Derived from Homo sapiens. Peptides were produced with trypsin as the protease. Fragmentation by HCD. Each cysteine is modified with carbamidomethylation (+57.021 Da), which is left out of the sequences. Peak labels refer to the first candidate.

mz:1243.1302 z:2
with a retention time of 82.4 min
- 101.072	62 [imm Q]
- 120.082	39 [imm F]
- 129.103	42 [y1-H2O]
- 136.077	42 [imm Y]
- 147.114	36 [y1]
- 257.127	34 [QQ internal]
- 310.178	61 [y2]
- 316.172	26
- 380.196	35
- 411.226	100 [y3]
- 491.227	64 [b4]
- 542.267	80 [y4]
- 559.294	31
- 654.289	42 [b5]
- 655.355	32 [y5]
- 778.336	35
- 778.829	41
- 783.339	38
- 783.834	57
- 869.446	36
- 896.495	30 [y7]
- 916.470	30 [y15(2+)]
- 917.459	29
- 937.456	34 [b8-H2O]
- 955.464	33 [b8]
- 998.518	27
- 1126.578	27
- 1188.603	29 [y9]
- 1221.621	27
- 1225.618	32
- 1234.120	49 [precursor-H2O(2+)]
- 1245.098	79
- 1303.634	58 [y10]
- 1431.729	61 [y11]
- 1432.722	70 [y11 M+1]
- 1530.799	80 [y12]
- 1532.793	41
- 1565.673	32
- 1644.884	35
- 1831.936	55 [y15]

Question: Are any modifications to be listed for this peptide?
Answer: No reportable modification.

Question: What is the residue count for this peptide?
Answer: Length: 20 residues.

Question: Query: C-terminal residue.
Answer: Lysine (K)

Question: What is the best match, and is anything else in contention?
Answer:
  FSQQYSTIVKDYELQLMTYK (secure)